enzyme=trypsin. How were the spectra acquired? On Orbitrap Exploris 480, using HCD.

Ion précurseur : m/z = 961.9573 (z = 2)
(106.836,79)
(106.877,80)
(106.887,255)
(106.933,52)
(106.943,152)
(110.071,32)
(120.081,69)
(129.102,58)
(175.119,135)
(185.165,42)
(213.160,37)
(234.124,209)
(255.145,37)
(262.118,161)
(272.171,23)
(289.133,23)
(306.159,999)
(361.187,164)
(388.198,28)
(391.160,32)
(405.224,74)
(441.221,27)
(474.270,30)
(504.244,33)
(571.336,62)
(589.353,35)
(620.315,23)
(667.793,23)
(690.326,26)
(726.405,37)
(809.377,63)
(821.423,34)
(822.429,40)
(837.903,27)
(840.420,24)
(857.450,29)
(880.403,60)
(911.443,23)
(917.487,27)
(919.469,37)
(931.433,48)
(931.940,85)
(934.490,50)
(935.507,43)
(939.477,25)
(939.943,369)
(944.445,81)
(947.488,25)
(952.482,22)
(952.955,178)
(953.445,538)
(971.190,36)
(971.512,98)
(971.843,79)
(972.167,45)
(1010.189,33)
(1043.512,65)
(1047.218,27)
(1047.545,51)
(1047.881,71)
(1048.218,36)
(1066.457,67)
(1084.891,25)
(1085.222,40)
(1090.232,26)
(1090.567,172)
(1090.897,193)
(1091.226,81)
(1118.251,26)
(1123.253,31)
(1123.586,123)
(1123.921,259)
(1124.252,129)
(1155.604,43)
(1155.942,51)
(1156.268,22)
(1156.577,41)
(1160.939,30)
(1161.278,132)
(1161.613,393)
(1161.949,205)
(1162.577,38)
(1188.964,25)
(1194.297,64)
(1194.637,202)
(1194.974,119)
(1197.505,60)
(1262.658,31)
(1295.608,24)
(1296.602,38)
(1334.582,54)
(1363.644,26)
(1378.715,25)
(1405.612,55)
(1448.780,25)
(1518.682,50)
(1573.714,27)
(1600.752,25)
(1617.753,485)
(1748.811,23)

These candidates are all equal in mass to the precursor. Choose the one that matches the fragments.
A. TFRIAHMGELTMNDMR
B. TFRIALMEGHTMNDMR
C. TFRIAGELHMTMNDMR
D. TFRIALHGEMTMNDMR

A, TFRIAHMGELTMNDMR. A count of matched b and y ions gives 20 for A, 14 for B, 14 for C and 14 for D.

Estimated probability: 99%
Ions assigned: immonium H (110.07); immonium F (120.08); y1 (175.12); y2-17 (289.13); y2 (306.16); b3-17 (388.20); b3 (405.22); b5-18 (571.34); b5 (589.35); b11-18(2+) (620.32); y11(2+) (667.79); b6 (726.41); b14(2+) (809.38); y14(2+) (837.90); b7-17 (840.42); b7 (857.45); y7 (880.40); y15(2+) (911.44); prec-18(2+) (952.96); prec-17(2+) (953.45); b9 (1043.51); y9 (1066.46); b10 (1156.58); y10 (1197.51); y11 (1334.58); y12 (1405.61); y13 (1518.68); b14-17 (1600.75); b14 (1617.75); b15 (1748.81)